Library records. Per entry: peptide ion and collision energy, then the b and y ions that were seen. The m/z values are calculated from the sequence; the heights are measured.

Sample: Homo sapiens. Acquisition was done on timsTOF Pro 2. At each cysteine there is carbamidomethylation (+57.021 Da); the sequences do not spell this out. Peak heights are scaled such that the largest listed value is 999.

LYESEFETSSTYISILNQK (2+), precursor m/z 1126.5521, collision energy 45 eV
- 502.298 915 y4
- 615.382 590 y5
- 622.272 698 b5
- 702.414 999 y6
- 769.340 457 b6
- 898.383 349 b7
- 978.562 578 y8
- 999.431 759 b8
- 1166.642 867 y10
- 1253.674 566 y11
- 1354.721 132 y12
- 1483.764 313 y13
- 1550.690 505 b13

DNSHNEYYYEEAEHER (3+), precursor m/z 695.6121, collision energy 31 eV
- 441.220 999 y3
- 450.196 572 y7²⁺
- 570.263 194 y4
- 641.300 466 y5
- 697.254 378 b6
- 722.768 514 b11²⁺
- 770.343 941 y6
- 860.317 417 b7
- 884.864 630 y13²⁺
- 891.337 941 b14²⁺
- 899.385 621 y7
- 928.380 892 y14²⁺
- 955.859 650 b15²⁺
- 1023.380 601 b8
- 1062.449 213 y8
- 1186.444 650 b9

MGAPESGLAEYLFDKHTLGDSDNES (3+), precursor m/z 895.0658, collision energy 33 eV
- 260.106 439 b3
- 349.135 999 y3
- 486.202 512 b5
- 573.234 487 b6
- 601.768 877 y11²⁺
- 630.255 719 b7
- 732.815 573 y13²⁺
- 743.339 439 b8
- 836.327 914 y8
- 937.375 305 y9
- 980.977 755 b18²⁺
- 1027.471 280 y18²⁺
- 1055.982 366 y19²⁺
- 1067.001 804 b20²⁺
- 1099.498 122 y20²⁺
- 1164.019 621 y21²⁺
- 1212.546 755 y22²⁺
- 1276.575 414 y24²⁺

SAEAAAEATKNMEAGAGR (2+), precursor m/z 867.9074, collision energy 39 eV
- 288.119 671 b3
- 430.193 301 b5
- 431.236 410 y5
- 501.230 958 b6
- 630.273 698 b7
- 701.310 753 b8
- 805.362 397 y8
- 930.453 999 b10
- 933.457 493 y9
- 1034.505 383 y10
- 1044.496 465 b11
- 1105.542 150 y11
- 1234.584 561 y12
- 1305.622 794 y13
- 1375.616 630 b14
- 1376.659 848 y14

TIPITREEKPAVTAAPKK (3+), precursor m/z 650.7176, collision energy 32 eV
- 215.139 241 b2
- 372.261 196 y3
- 441.774 355 y9²⁺
- 505.821 220 y10²⁺
- 514.335 227 y5
- 615.382 165 y6
- 714.451 214 y7
- 819.981 214 y15²⁺
- 868.507 999 y16²⁺
- 882.541 276 y9
- 902.520 227 b17²⁺
- 1268.721 141 y12